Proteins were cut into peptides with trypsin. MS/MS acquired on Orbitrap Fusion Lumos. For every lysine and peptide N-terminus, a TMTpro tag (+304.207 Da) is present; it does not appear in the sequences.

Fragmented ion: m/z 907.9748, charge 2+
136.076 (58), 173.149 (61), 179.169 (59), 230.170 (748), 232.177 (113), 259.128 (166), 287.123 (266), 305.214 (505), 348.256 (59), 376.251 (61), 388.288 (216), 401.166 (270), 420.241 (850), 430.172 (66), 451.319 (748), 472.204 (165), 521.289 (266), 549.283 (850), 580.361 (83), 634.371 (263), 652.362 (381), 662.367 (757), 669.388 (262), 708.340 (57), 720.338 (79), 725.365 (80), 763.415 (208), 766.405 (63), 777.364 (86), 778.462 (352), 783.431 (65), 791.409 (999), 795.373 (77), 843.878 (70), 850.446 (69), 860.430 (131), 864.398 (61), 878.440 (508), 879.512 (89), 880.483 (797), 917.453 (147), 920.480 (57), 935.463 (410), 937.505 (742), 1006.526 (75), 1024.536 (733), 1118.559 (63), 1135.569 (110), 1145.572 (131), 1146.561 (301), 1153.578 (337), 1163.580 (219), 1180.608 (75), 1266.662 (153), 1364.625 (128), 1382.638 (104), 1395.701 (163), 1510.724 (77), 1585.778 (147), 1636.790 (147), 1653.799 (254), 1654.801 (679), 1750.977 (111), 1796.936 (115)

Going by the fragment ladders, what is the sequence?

Taking the precursor at m/z 907.9748 with its charge of 2+, we get a neutral mass of 1813.935 Da.

y ladder (C-terminus first), start = water + proton (19.018):
y1 451.319: +432.301 = K(+304.21)
y ion 669.388: +218.069 = tentatively A + M(+15.99), or M + S, order unknown
y ion 783.431: +114.043 = N
y ion 880.483: +97.052 = P
y ion 937.505: +57.022 = G
y ion 1024.536: +87.031 = S
y ion 1153.578: +129.042 = E
y ion 1266.662: +113.084 = L/I
y ion 1395.701: +129.039 = E
The whole peptide (MH+) lies 419.24 above the last y ion, matching D with the terminal +304.21

From a start of one proton (1.007), the b ions read from the N-terminal end:
b1 420.241: +419.234 = D with the terminal +304.21
b2 549.283: +129.042 = E
b3 662.367: +113.084 = L/I
b4 791.409: +129.042 = E
b5 878.440: +87.031 = S
b6 935.463: +57.023 = G
b8 1146.561: +211.098 = tentatively N + P, order unknown
b ion 1364.625: +218.064 = tentatively A + M(+15.99), or M + S, order unknown
Difference between MH+ less water and the last b ion: 432.31 = K(+304.21)

From these steps alone: DELESGPN[218.064 Da]K. L stands for leucine or isoleucine, which have the same mass.

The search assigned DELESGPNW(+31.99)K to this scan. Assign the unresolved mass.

218.064 = W(+31.99) (calculated 218.069)
Whole peptide: calculated 1813.934 Da, measured 1813.935.

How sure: 0.90
Ion assignments:
ion	m/z
b4	791.409
b1	420.241
b2	549.283
y4	880.483
b3	662.367
y1	451.319
y5	937.505
y6	1024.536
b5	878.440
intact tag	305.214
b6	935.463
y2-NH3	652.362
y7	1153.578
b8	1146.561
a2	521.289
a3	634.371
y2	669.388
a4	763.415
y9	1395.701
y8	1266.662
b6-H2O	917.453
b5-H2O	860.430
b9	1364.625
y7-H2O	1135.569
y6-H2O	1006.526
a5	850.446
internal PNW(+31.99)	430.172
y3	783.431
a8	1118.559
y3-NH3	766.405
y5-NH3	920.480